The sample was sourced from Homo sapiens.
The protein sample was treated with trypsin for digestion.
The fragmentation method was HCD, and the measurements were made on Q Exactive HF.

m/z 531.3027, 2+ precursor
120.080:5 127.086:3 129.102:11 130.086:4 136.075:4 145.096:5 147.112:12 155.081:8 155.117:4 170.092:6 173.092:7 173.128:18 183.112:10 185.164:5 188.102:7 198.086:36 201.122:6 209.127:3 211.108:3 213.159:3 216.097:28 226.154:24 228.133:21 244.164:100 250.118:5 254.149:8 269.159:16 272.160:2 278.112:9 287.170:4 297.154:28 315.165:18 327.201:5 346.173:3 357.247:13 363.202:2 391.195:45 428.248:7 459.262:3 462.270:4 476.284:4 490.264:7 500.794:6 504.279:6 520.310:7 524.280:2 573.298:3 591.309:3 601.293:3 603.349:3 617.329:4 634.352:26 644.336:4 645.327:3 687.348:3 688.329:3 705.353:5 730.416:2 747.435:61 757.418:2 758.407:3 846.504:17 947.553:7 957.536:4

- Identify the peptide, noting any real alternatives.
    [Carbamyl]-ATVLNYLPK - 0.85

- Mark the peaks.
  147.11 y1, 244.16 y2, 357.25 y3, 520.31 y4, 634.35 y5, 747.44 y6, 846.50 y7, 947.55 y8, 216.10 b2, 315.17 b3, 428.25 b4, 705.35 b6, 129.10 y1-H2O, 130.09 y1-NH3, 226.15 y2-H2O, 617.33 y5-NH3, 730.42 y6-NH3, 198.09 b2-H2O, 297.15 b3-H2O, 524.28 b5-H2O, 687.35 b6-H2O, 688.33 b6-NH3, 188.10 a2, 287.17 a3, 173.13 int(TV-CO), 183.11 int(TV-H2O), 185.16 int(VL-CO), 201.12 int(TV), 213.16 int(VL), 228.13 int(LN), 250.12 int(NY-CO), 278.11 int(NY), 327.20 int(VLN), 391.20 int(LNY), 490.26 int(VLNY), 504.28 int(LNYL), 136.08 imm(Y)